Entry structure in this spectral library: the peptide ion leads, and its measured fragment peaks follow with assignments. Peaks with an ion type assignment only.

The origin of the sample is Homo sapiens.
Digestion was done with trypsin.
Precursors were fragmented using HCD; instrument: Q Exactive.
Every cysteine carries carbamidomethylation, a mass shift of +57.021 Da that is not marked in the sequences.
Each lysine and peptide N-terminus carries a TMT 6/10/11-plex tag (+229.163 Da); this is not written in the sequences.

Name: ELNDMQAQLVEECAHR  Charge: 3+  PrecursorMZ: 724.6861
101.071 21 immonium Q
102.055 18 immonium E
104.053 24 immonium M
110.072 43 immonium H
112.087 7 immonium R-NH3
133.043 10 immonium C(cam)
158.093 20 y1-NH3
175.119 57 y1
230.171 99 whole tag
331.218 15 a1
359.213 32 b1
472.301 7 b2
543.243 17 y4
586.338 11 b3
672.285 9 y5
701.368 100 b4
801.328 20 y6
832.410 24 b5
900.401 26 y7
960.467 18 b6
990.470 7 b15-H2O^2+
1013.484 15 y8
1031.505 8 b7
1141.552 6 y9
1212.569 7 y10
Conf.: 99%

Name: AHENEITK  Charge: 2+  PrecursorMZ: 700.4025
102.056 2 immonium E
110.072 29 immonium H
230.171 100 whole tag
239.115 4 int(HE-CO)
249.099 3 int(HE-H2O)
267.111 8 int(HE)
273.212 20 a1
301.208 35 b1
376.276 22 y1
410.273 14 a2
438.268 22 b2
477.324 32 y2
510.199 8 int(HENE)
539.317 6 a3
541.791 1 y7-NH3^2+
550.305 7 y7^2+
567.312 16 b3
590.411 18 y3
653.362 2 a4
681.356 13 b4
691.395 3 precursor-H2O^2+
691.898 6 precursor-NH3^2+
719.455 9 y4
782.402 14 a5
810.397 28 b5
816.466 3 y5-NH3
833.497 24 y5
895.489 3 a6
923.479 12 b6
962.542 17 y6
1006.527 3 b7-H2O
1024.522 2 b7
1025.532 2 b7 isotope
1099.599 15 y7
Conf.: 99%

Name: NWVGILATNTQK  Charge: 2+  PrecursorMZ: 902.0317
159.092 3 immonium W
230.171 100 whole tag
316.219 7 a1
344.214 37 b1
376.276 32 y1
502.298 20 a2
504.336 10 y2
530.294 36 b2
601.364 6 a3
605.383 9 y3
629.361 20 b3
686.382 26 b4
719.426 11 y4
799.465 26 b5
820.472 16 y5
891.514 18 y6
893.028 6 precursor-H2O^2+
893.518 14 precursor-NH3^2+
912.552 11 b6
983.578 8 b7
1004.594 18 y7
1117.675 5 y8
1157.668 2 y9-NH3
1174.700 25 y9
1459.842 2 y11
Conf.: 99%